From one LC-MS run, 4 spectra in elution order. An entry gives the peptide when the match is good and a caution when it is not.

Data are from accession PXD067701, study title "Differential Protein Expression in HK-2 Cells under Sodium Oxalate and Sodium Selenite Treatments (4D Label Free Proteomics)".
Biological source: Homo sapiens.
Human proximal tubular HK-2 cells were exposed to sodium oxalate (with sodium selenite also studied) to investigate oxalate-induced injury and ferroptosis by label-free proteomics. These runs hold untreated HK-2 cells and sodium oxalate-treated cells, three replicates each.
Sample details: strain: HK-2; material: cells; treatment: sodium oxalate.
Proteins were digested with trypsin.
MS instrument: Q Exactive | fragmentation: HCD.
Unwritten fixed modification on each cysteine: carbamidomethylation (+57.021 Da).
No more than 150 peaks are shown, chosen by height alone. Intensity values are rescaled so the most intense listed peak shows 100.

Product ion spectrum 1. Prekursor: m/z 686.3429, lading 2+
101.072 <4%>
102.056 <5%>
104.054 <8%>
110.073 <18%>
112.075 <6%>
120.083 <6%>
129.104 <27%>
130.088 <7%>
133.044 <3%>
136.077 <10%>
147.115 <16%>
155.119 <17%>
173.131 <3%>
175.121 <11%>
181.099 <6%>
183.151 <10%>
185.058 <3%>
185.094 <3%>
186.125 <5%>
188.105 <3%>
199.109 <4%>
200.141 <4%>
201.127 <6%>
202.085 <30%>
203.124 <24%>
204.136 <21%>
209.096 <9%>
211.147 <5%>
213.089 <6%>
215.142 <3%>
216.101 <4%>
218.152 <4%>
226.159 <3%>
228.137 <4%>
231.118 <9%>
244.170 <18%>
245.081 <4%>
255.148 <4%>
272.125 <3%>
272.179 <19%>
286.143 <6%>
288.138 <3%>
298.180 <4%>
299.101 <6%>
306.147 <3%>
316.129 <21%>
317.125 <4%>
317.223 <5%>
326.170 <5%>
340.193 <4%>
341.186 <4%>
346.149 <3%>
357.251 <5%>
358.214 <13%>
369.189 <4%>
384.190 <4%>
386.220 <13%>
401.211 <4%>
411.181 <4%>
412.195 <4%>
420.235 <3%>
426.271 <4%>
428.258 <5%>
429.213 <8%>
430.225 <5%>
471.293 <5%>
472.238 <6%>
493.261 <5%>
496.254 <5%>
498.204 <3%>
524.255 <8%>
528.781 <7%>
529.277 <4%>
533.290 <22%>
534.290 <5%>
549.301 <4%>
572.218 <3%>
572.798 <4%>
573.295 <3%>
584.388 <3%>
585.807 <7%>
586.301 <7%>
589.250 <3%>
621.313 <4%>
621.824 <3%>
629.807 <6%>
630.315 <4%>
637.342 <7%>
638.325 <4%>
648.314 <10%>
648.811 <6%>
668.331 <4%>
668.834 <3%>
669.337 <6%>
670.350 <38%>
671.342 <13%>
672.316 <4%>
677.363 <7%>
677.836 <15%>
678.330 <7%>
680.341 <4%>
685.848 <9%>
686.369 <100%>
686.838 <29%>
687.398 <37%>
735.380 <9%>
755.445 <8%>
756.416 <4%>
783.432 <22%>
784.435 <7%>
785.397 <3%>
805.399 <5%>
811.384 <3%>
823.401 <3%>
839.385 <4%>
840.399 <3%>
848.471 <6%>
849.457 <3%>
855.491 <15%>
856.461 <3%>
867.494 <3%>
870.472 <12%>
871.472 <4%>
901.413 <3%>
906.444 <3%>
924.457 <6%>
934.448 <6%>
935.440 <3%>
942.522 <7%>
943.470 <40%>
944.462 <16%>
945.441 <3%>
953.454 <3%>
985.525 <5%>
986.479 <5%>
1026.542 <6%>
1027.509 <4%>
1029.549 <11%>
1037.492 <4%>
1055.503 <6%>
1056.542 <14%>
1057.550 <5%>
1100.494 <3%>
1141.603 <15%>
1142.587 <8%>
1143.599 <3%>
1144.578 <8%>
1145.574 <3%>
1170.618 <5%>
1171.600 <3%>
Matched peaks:
110.07,immonium H
120.08,immonium F
133.04,immonium C(cam)
175.12,y1
185.06,b2-NH3
202.09,b2
255.15,y2-NH3
272.18,y2
288.14,a3
299.10,b3-NH3
316.13,b3
369.19,y3-NH3
386.22,y3
429.21,b4
472.24,y7^2
528.78,y8^2
533.29,y4
534.29,y4 13C
572.22,b5-NH3
585.81,y9^2
589.25,b5
670.35,y5
677.84,precursor-NH3^2
783.43,y6
784.44,y6 13C
839.39,b7
943.47,y7
Peptide: SNNLCLHFNPR, 99%
Molecular formula: C58H90N20O17S
Cleavage: one end was not made by the enzyme

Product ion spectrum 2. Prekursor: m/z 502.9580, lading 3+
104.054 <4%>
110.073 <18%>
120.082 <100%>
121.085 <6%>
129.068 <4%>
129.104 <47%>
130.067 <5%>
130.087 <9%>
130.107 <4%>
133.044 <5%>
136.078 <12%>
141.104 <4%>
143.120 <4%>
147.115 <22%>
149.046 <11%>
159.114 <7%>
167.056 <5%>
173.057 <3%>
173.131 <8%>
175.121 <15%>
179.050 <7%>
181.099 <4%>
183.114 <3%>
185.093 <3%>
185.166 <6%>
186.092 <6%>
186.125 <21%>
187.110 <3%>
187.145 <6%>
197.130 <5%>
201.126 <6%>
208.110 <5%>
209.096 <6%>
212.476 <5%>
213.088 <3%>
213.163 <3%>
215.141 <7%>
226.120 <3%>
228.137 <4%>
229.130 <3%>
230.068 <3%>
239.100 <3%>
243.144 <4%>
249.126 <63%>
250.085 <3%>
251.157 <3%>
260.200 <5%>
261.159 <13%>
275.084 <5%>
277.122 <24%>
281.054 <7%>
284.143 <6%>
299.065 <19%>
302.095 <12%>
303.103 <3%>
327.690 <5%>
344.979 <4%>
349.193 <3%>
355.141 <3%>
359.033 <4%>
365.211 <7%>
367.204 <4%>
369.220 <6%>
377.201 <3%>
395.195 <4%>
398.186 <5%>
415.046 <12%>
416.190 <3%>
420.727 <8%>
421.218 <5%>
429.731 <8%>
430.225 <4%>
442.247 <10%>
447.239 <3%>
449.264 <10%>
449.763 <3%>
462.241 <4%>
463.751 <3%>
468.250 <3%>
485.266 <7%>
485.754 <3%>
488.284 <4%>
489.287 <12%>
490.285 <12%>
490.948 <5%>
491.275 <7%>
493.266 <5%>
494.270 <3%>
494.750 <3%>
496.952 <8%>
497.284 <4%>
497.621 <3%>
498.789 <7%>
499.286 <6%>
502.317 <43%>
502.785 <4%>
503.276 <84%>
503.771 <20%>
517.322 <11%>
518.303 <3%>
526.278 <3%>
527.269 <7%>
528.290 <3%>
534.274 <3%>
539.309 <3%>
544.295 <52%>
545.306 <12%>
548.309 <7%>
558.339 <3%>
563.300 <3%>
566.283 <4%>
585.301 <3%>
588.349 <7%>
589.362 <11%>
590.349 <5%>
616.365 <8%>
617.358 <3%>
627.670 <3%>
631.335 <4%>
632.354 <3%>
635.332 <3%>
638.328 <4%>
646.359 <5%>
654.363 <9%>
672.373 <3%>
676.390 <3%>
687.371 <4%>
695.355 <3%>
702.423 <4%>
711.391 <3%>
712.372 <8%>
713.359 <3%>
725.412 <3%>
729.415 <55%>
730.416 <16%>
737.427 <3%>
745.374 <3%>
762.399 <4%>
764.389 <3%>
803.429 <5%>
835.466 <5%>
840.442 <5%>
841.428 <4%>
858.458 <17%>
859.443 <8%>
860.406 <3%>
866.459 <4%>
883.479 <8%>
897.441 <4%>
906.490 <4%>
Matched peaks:
110.07,immonium H
175.12,y1
208.11,b2-H2O
209.10,b2-NH3
226.12,b2
229.13,y2-NH3
327.69,y6^2
395.20,b4-NH3
442.25,y9^2
496.95,precursor-H2O^3
497.28,precursor-H2O^3 13C
497.62,precursor-H2O^3 13C2
498.79,y10^2
499.29,y10^2 13C
517.32,y5
539.31,y11-H2O^2
548.31,y11^2
654.36,y6
725.41,y7
835.47,b9-H2O
866.46,y9-NH3
883.48,y9
Peptide: QPSVVLSAAHTVAAR, 25%

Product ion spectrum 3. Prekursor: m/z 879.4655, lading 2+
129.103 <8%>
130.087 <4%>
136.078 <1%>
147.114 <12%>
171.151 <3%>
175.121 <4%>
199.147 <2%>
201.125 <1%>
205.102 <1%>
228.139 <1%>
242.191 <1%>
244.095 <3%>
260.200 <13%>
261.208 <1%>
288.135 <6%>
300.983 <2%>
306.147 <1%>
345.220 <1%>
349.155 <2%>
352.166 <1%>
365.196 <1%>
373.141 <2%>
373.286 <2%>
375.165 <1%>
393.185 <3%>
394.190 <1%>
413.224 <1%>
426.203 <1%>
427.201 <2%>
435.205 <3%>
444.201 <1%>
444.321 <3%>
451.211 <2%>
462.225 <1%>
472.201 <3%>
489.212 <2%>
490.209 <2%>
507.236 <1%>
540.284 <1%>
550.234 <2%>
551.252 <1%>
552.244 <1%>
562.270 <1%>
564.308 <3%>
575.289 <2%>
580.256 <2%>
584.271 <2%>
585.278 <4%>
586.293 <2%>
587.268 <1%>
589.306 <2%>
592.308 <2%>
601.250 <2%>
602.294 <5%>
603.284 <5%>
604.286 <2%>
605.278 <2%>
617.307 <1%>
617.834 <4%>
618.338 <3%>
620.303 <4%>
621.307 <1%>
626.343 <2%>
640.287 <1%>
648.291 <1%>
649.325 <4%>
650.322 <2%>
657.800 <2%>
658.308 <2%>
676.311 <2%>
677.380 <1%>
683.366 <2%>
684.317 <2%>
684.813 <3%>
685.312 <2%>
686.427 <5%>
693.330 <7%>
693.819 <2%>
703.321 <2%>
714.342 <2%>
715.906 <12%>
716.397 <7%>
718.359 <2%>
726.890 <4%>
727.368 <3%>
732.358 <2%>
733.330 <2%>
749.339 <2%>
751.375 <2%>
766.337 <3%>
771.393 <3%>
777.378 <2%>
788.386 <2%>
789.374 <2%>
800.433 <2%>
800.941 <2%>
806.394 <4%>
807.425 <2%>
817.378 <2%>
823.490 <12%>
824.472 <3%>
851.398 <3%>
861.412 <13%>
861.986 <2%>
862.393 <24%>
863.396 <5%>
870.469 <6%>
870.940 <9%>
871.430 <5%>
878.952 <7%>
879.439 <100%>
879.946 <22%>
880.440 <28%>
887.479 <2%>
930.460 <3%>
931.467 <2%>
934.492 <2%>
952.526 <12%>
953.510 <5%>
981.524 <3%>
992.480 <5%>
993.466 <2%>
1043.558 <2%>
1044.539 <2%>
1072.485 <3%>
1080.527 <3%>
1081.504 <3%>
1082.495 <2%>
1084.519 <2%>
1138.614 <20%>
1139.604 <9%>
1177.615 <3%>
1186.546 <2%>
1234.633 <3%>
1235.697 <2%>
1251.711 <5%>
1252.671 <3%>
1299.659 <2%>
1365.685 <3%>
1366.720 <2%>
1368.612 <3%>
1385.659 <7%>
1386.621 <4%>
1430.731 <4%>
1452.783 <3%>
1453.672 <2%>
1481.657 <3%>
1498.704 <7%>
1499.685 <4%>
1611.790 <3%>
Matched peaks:
129.10,y1-H2O
130.09,y1-NH3
147.11,y1
260.20,y2
288.14,b3-H2O
306.15,b3
349.16,internal FSN
373.29,y3
375.17,b4-H2O
393.19,b4
394.19,b4 13C
444.32,y4
451.21,internal HNQA
489.21,b5-H2O
602.29,b6-H2O
603.28,b6-NH3
604.29,b6-NH3 13C
617.83,y10-NH3^2
618.34,y10-NH3^2 13C
620.30,b6
621.31,b6 13C
626.34,y10^2
657.80,b11^2
658.31,b11^2 13C
683.37,y11^2
684.32,b12-H2O^2
684.81,b12-NH3^2
685.31,b12-NH3^2 13C
686.43,y6
693.33,b12^2
726.89,y12^2
788.39,b7-H2O
789.37,b7-NH3
800.43,y13^2
800.94,y13^2 13C
806.39,b7
823.49,y7
870.47,precursor-H2O^2
870.94,precursor-NH3^2
934.49,y8-H2O
952.53,y8
1072.49,b9
1138.61,y9
1186.55,b10
1251.71,y10
1368.61,b12-NH3
1385.66,b12
1452.78,y12
1481.66,b13-NH3
1498.70,b13
1611.79,b14
Peptide: GTFSNLWEHNQAIIK, 99%
Molecular formula: C80H120N22O23
Cleavage: one end was not made by the enzyme

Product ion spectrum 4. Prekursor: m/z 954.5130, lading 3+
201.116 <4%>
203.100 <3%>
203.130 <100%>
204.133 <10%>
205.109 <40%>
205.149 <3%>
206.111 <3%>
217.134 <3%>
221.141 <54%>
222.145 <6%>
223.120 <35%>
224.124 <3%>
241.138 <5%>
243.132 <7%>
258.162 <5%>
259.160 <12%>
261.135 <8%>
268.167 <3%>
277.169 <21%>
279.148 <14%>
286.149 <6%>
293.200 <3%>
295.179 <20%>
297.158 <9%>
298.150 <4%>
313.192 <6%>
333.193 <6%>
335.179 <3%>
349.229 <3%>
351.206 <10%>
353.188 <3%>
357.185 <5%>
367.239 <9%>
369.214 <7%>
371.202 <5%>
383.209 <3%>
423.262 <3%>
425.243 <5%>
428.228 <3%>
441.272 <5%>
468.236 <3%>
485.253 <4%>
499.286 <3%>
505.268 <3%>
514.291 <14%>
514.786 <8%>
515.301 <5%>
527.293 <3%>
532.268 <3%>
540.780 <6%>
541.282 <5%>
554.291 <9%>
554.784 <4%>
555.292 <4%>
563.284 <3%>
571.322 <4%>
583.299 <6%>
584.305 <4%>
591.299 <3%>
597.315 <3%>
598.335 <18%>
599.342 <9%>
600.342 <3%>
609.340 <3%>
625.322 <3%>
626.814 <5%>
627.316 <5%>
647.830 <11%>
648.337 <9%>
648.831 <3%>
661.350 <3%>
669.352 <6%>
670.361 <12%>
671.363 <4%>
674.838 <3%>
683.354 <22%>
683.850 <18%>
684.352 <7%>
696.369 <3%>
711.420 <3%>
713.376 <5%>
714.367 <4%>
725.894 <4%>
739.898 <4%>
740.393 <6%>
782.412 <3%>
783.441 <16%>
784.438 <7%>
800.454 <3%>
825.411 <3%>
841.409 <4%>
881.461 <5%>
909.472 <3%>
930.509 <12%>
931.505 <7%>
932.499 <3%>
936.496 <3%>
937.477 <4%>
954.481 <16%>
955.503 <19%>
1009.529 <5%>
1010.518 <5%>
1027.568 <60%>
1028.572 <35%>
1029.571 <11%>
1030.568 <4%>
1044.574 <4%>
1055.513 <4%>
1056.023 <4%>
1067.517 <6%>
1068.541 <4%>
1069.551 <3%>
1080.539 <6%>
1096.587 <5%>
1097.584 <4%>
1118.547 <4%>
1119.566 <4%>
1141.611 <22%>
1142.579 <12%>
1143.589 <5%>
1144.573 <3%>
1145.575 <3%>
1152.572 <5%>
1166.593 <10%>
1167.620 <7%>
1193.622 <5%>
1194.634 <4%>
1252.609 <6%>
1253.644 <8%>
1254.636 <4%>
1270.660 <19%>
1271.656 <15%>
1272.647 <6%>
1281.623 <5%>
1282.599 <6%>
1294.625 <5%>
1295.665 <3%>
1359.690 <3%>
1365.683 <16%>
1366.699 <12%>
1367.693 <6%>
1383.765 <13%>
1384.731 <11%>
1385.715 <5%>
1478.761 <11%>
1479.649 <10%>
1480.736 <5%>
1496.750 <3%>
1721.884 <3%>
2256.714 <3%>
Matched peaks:
313.19,internal QAI
485.25,internal YAHL
499.29,y4-NH3
514.29,y9^2
626.81,y11-H2O^2
627.32,y11-NH3^2
647.83,b12^2
648.34,b12^2 13C
670.36,y6
671.36,y6 13C
674.84,b13-NH3^2
683.35,b13^2
683.85,b13^2 13C
684.35,b13^2 13C2
739.90,b14^2
740.39,y13-NH3^2
783.44,y7
784.44,y7 13C
909.47,b17-NH3^2
930.51,y8
931.51,y8 13C
1009.53,y9-H2O
1010.52,y9-NH3
1027.57,y9
1028.57,y9 13C
1029.57,y9 13C2
1030.57,y9 13C3
1067.52,b10
1096.59,b20^2
1141.61,y10
1166.59,b11
1252.61,y11-H2O
1253.64,y11-NH3
1270.66,y11
1271.66,y11 13C
1294.63,b12
1365.68,b13
1383.77,y12
1478.76,b14
Peptide: LGDPAEYAHLVQAIIENPFLN(-17.03)GEVIR, 35%